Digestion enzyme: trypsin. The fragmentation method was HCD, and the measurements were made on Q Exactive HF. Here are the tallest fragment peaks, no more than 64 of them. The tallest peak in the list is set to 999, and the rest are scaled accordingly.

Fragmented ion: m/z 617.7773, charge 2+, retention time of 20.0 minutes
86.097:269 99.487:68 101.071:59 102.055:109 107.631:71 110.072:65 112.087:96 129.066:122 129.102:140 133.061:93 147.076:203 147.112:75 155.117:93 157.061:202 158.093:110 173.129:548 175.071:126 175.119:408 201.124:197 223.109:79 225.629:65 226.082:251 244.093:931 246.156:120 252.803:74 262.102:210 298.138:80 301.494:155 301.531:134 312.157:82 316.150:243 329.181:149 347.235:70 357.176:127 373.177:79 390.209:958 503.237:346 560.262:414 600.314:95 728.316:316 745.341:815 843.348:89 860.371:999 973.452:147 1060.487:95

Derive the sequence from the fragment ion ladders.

Precursor record: m/z 617.7773 | charge 2+ | neutral mass 1233.540 Da.

y ladder from the C-terminus, baseline water + proton = 19.018:
y1 175.119: +156.101 = R
y2 246.156: +71.037 = A
y4 503.237: +257.081 = possibly C(+57.02) + P
y5 560.262: +57.025 = G
y7 745.341: +185.079 = possibly A + N, or G + Q
y8 860.371: +115.030 = D
y9 973.452: +113.081 = L/I
y10 1060.487: +87.035 = S
Final y -> MH+: 174.06 = a gap consistent with S + S

b ladder (N-terminus first), start = proton (1.007):
b2 175.071: +174.064 = a gap consistent with S + S
b3 262.102: +87.031 = S

Putting the steps together: (174.064 Da)SLD(185.079 Da)G(257.081 Da)AR. This is not a full sequence. Mass does not tell L from I, so L stands for either.

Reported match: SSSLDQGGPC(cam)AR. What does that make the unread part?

174.064 = SS (calculated 174.064)
185.079 = QG (calculated 185.080)
257.081 = PC(cam) (calculated 257.083)
The peptide's calculated mass is 1233.541 Da.

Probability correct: 0.99
Peak assignments:
Imm-L/I	86.097
Imm-Q	101.071
Imm-R-NH3	112.087
a2+	147.076
b2-H2O+	157.061
y1-NH3+	158.093
int SL-CO	173.129
b2+	175.071
y1+	175.119
int SL	201.124
b3-H2O+	244.093
y2+	246.156
b3+	262.102
int SLD-H2O	298.138
int SLD	316.150
b4-H2O+	357.176
y7++	373.177
y4+	503.237
y5+	560.262
y7-NH3+	728.316
y7+	745.341
y8-NH3+	843.348
y8+	860.371
y9+	973.452
y10+	1060.487